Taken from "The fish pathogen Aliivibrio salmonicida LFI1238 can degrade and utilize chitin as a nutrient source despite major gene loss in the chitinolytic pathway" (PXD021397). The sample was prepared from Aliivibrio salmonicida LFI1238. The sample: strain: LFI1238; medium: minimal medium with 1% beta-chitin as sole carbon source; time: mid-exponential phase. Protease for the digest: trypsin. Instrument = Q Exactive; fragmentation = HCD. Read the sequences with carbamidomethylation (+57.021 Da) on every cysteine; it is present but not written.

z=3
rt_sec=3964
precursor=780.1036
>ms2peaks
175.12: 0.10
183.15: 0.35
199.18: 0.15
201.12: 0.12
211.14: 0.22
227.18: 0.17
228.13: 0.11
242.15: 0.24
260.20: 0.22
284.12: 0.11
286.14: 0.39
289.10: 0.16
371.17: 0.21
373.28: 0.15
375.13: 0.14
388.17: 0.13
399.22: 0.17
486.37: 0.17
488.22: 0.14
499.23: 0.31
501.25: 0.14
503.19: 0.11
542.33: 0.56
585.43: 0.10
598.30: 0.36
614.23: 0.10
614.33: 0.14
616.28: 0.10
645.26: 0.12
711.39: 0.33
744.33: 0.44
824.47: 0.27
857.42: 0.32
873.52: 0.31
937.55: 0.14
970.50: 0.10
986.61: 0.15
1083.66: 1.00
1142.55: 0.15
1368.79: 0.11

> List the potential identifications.
LQQDCVLLGDLPLCQVLLIK
Reliability: near certain, 99%

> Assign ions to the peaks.
- 183.15: int LP-CO
- 199.18: int LL-CO
- 211.14: int LP
- 227.18: int LL
- 228.13: int QV
- 242.15: b2
- 260.20: y2
- 286.14: int LGD
- 289.10: int CQ
- 371.17: int PLC
- 373.28: y3
- 375.13: int DCV
- 388.17: int CQV
- 399.22: int LLGD
- 486.37: y4
- 488.22: int DCVL
- 499.23: int PLCQ
- 501.25: int LCQV
- 503.19: int QDCV
- 542.33: y9++
- 585.43: y5
- 598.30: int PLCQV
- 645.26: b5
- 711.39: int PLCQVL
- 744.33: b6
- 857.42: b7
- 873.52: y7
- 970.50: b8
- 986.61: y8
- 1083.66: y9
- 1142.55: b10
- 1368.79: y12

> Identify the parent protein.
HIT domain-containing protein (VSAL_I2174, B6EII9), residues 9 to 28.

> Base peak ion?
m/z 1083.66 is y9: the last 9 residues (PLCQVLLIK), charge 1+.

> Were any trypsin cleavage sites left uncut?
Zero.

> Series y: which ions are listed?
y2, y3, y4, y5, y7, y8, y9 and y12.